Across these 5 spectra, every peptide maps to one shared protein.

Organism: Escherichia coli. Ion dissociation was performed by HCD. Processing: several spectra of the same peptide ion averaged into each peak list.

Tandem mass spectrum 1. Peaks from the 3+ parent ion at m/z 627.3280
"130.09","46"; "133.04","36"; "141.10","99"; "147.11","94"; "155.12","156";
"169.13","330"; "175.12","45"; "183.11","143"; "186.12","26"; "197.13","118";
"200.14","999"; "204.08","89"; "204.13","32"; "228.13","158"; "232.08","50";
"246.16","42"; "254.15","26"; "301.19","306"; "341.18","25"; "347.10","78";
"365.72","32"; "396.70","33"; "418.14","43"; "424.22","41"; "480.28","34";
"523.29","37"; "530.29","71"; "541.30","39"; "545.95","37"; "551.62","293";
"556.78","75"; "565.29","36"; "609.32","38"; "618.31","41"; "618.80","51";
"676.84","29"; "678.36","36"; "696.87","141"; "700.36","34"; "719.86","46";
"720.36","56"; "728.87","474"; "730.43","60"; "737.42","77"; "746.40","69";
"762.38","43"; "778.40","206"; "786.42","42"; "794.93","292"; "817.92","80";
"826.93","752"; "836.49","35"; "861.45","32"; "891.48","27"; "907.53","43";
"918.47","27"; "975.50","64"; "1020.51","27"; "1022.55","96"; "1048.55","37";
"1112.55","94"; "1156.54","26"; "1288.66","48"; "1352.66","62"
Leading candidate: NIPVGSTVHNVEM[Oxidation]KPGKG
Probability: 99%
Assignments:
200.14	a2+
826.93	y16++
728.87	y14++
169.13	internal PV-CO
551.62	y16+++
794.93	y16-CH4SO++
778.40	y15++
228.13	b2+
696.87	y14-CH4SO++
197.13	internal PV
1112.55	y10+
817.92	y16-H2O++
556.78	y10++
746.40	y15-CH4SO++
975.50	y9+
720.36	y14-NH3++
719.86	y14-H2O++
762.38	y7+
541.30	internal PVGSTV
1048.55	y10-CH4SO+
700.36	y13++
861.45	y8+
204.13	y2+
254.15	internal PVG
186.12	y2-H2O+
341.18	y4-NH3+

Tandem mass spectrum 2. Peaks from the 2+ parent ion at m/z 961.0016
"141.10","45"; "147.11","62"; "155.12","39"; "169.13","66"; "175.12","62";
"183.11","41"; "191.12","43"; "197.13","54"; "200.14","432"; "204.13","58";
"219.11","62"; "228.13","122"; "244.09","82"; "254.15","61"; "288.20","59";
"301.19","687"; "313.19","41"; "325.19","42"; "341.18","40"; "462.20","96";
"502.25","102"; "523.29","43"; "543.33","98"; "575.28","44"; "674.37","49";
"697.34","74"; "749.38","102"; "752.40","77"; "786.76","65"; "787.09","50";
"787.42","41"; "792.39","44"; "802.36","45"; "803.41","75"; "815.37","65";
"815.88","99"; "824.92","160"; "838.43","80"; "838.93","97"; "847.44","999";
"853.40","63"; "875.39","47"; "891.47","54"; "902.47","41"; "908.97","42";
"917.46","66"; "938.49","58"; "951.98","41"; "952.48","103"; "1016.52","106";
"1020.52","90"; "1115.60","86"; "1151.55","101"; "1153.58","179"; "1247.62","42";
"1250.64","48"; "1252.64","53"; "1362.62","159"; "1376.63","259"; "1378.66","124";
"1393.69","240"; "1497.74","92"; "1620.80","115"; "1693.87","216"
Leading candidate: NIPVGSTVHNVEMKPGKGG
Probability: 99%
Assignments:
847.44	y17++
200.14	a2+
1693.87	y17+
1153.58	y11+
1378.66	b13+
228.13	b2+
1016.52	y10+
952.48	p-NH3++
749.38	y15++
543.33	y6+
838.93	y17-NH3++
1497.74	y15+
838.43	y17-H2O++
803.41	y8+
169.13	internal PV-CO
254.15	internal PVG
197.13	internal PV
1252.64	y12+
674.37	y7+
325.19	b3+
1247.62	b12+
902.47	y9+
341.18	internal PVGS

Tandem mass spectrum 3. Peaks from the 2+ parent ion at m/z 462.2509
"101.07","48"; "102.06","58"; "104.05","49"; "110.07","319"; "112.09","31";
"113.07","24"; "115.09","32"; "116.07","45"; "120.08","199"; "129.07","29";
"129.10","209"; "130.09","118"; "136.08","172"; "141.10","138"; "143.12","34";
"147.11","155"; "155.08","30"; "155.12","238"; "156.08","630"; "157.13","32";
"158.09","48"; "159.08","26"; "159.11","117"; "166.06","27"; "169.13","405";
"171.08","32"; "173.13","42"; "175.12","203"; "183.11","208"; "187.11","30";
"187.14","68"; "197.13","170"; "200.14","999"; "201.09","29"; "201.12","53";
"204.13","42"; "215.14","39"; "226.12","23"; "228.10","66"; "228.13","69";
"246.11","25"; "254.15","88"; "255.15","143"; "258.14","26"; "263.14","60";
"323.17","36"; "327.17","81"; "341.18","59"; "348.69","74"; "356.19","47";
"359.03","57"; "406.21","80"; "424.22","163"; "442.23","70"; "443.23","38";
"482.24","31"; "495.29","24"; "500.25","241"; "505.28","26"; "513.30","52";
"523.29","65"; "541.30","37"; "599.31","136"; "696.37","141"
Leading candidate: NIPVGSTVH
Probability: 99%
Assignments:
200.14	a2+
156.08	y1+
169.13	internal PV-CO
110.07	immonium H
500.25	y5+
183.11	internal TV-H2O
197.13	internal PV
255.15	y2+
696.37	y7+
599.31	y6+
254.15	internal PVG
348.69	y7++
442.23	internal PVGST
228.13	b2+
228.10	internal GST-H2O
341.18	internal PVGS
201.12	internal TV
356.19	y3+
173.13	internal TV-CO
443.23	y4+
541.30	internal PVGSTV
482.24	y5-H2O+
246.11	internal GST

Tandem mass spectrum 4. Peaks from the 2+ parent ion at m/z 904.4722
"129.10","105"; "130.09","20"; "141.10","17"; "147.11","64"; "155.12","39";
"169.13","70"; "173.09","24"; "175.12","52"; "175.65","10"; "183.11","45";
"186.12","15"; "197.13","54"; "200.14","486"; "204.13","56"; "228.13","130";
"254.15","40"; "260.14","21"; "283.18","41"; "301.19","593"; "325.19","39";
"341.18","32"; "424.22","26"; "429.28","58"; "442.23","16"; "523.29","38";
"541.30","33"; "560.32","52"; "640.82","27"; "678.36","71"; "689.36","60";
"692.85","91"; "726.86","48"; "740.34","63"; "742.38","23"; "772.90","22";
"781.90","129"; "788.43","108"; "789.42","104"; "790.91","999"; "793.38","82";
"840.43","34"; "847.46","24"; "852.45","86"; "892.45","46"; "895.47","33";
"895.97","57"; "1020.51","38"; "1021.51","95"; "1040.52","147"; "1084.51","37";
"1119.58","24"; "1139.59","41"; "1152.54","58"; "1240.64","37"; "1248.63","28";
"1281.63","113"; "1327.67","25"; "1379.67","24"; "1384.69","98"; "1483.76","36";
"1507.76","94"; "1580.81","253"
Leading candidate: NIPVGSTVHN[Deamidated]VEMKPGK
Probability: 99%
Assignments:
790.91	y15++
301.19	y3+
200.14	a2+
1580.81	y15+
1040.52	y9+
228.13	b2+
781.90	y15-H2O++
788.43	y7+
129.10	y1-H2O+
1384.69	y13+
1507.76	b14+
692.85	y13++
169.13	internal PV-CO
147.11	y1+
689.36	y6+
429.28	y4+
895.97	p-NH3++
204.13	y2+
197.13	internal PV
560.32	y5+
1139.59	y10+
283.18	y3-H2O+
254.15	internal PVG
325.19	b3+
1020.51	b10+
1240.64	y11+
1483.76	y14+
895.47	p-H2O++
541.30	internal PVGSTV
341.18	internal PVGS
1248.63	b12+
1327.67	y12+
847.46	y16++
1379.67	b13+
1119.58	b11+
742.38	y14++
260.14	internal MK
130.09	y1-NH3+
442.23	internal PVGST
186.12	y2-H2O+

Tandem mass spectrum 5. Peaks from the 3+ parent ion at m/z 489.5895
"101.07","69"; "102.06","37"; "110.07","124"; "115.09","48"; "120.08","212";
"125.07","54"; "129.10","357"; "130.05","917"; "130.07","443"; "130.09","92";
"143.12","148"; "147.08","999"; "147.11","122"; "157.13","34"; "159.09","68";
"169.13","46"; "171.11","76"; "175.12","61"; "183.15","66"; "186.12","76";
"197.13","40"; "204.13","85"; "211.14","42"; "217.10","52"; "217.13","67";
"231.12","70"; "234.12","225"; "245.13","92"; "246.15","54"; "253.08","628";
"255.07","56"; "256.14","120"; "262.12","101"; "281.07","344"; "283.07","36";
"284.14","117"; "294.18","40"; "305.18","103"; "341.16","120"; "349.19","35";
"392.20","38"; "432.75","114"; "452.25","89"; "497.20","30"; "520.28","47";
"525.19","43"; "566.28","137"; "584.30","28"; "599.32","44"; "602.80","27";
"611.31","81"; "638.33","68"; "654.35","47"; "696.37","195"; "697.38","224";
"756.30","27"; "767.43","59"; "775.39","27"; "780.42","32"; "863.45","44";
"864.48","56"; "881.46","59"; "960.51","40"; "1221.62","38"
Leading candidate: NFGKHPVTPWGVQ
Probability: 99%
Assignments:
147.08	y1+
130.05	y1-NH3+
234.12	a2+
120.08	immonium F
566.28	b5-H2O+
110.07	immonium H
341.16	internal PWG
284.14	b5-NH3++
262.12	b2+
611.31	b11++
186.12	internal GK
101.07	immonium Q
638.33	internal PVTPWG
159.09	immonium W
881.46	b8+
246.15	y2+
169.13	internal PV-CO
863.45	b8-H2O+
960.51	b9-H2O+
197.13	internal PV
1221.62	b11+
780.42	b7+
584.30	b5+
602.80	b11-NH3++

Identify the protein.
Large ribosomal subunit protein uL2 (rplB, P60422).

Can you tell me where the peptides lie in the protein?
NIPVGSTVH (134-142), NIPVGSTVHNVEMKPGK (134-150), NIPVGSTVHNVEMKPGKG (134-151), NIPVGSTVHNVEMKPGKGG (134-152), NFGKHPVTPWGVQ (239-251).

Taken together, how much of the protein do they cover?
The sequence coverage is 32 of 273 residues, equal to 12%.